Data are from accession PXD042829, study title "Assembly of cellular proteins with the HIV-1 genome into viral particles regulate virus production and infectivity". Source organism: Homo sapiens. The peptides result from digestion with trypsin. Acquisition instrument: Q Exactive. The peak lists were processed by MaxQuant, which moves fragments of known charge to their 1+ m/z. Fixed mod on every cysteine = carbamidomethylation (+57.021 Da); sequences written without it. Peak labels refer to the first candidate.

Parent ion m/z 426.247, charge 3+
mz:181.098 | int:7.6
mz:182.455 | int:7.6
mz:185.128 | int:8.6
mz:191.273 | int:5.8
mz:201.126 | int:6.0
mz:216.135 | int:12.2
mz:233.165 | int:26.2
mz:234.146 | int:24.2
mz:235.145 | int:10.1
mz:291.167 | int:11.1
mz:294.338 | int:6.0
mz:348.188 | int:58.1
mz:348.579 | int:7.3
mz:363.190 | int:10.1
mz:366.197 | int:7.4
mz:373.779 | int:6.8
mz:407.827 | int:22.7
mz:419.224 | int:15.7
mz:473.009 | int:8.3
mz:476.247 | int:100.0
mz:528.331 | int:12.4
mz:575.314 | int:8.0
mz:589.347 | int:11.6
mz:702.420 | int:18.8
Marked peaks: 234.146 = y_2 | 291.167 = y_3 | 348.188 = y_4 | 419.224 = y_5 | 476.247 = y_6 | 575.314 = y_7 | 702.420 = b_6 | 216.135 = y_2-H2O | 233.165 = a_2 | 185.128 = int(IA)
ID: FLKIAEVGAGGSK (confidence 0.99)
Calculated monoisotopic mass: 1275.7187 Da | Share of listed intensity explained: 69% | Bond coverage: 6 of 12 | Source protein: Transcriptional regulator protein Pur-beta (PURB, Q96QR8) | Location: 58-70 | Measured neutral mass: 1275.719 Da | Residues whose order the peaks leave open: F1-E6, S12-K13